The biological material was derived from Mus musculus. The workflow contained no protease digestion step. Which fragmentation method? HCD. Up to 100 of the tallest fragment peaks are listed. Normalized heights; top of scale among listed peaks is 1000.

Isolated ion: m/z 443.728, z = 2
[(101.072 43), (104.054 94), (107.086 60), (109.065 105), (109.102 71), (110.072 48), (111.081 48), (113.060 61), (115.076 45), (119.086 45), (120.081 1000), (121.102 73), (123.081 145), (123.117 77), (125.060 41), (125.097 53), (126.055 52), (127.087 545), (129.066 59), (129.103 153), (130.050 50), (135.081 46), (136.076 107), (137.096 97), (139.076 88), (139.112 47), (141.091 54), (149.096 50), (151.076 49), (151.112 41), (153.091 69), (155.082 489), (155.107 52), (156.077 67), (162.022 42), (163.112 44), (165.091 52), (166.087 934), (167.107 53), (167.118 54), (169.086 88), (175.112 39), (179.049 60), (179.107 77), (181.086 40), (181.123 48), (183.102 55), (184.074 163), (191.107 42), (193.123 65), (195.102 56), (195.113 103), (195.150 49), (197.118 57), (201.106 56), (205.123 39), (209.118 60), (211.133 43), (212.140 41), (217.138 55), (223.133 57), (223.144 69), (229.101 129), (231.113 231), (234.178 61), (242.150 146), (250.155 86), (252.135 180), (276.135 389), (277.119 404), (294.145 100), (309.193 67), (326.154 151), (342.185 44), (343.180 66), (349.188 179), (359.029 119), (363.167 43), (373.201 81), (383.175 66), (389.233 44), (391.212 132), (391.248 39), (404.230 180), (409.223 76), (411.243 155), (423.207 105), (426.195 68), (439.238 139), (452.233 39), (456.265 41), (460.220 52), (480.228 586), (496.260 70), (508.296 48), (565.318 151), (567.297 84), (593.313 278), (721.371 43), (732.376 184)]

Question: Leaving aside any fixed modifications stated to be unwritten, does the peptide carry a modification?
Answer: No, there is none to report.

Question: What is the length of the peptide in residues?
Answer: The peptide is 8 residues long.

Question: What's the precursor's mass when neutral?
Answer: The m/z less the proton mass (1.00728), all multiplied by 2, is 885.441 Da.

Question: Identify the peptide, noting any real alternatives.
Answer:
  GPPPMIQF (near certain)

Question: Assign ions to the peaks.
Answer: 101.072 = imm Q; 104.054 = imm M; 120.081 = imm F; 127.087 = a2; 155.082 = b2; 166.087 = y1; 167.118 = int(PP-28); 195.113 = int(PP); 201.106 = int(PM-28); 229.101 = int(PM); 242.150 = int(IQ); 252.135 = b3; 276.135 = y2-18; 277.119 = y2-17; 294.145 = y2; 326.154 = int(PPM); 342.185 = int(PMI); 349.188 = b4; 423.207 = int(PPPM); 439.238 = int(PPMI); 452.233 = a5; 480.228 = b5; 565.318 = a6; 567.297 = int(PPMIQ); 593.313 = b6; 721.371 = b7; 732.376 = y6